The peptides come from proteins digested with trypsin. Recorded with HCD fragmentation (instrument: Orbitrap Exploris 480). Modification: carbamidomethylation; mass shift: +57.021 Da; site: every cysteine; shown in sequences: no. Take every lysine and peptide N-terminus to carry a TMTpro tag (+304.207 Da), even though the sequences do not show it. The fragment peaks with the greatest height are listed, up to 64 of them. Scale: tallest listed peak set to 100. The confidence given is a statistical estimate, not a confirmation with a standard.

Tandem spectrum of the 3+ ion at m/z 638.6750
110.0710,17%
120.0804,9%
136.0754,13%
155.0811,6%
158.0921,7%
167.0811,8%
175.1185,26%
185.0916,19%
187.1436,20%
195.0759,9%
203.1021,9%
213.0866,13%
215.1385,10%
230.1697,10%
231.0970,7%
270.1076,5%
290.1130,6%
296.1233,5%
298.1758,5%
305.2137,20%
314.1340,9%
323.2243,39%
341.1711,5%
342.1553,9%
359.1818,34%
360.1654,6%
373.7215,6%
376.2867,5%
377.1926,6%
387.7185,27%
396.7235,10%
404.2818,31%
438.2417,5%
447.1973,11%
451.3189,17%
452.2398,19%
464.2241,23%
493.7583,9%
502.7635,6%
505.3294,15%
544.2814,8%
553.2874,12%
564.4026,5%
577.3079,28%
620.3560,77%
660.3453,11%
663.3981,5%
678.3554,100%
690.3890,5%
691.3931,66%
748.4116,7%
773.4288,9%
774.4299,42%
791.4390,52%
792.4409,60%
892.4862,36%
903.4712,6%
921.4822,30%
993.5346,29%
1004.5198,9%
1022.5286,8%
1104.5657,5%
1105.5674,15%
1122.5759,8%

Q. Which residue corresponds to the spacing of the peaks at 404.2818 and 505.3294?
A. Between the peaks lies a gap of 101.0476, matching threonine (T), for which the residue mass is 101.0477.

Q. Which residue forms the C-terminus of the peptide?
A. R (arginine).

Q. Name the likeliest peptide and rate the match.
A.
1. VTDATETTITISW(ox)R | 90%

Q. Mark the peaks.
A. y5 = 678.36, b3 = 620.36, b4 = 691.39, b5 = 792.44, y6 = 791.44, b5-H2O = 774.43, y7 = 892.49, y2-H2O = 359.18, b1 = 404.28, b6 = 921.48, y8 = 993.53, y4 = 577.31, y1 = 175.12, y3 = 464.22, internal TI-CO = 187.14, whole tag = 305.21, internal TT-H2O = 185.09, b2 = 505.33, b8-H2O = 1105.57, internal TE-H2O = 213.09, y5-H2O = 660.35, y3-NH3 = 447.20, internal TI = 215.14, b7-H2O = 1004.52, internal TT = 203.10, y6-H2O = 773.43, b7 = 1022.53, y9 = 1122.58, y1-NH3 = 158.09, internal TE = 231.10, y2-NH3 = 360.17, b6-H2O = 903.47, internal SW(ox) = 290.11, y2 = 377.19, y9-H2O = 1104.57, a1 = 376.29, a4 = 663.40

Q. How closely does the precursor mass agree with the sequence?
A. The calculated m/z equals 638.6762; accordingly, the error equals -1.8 ppm.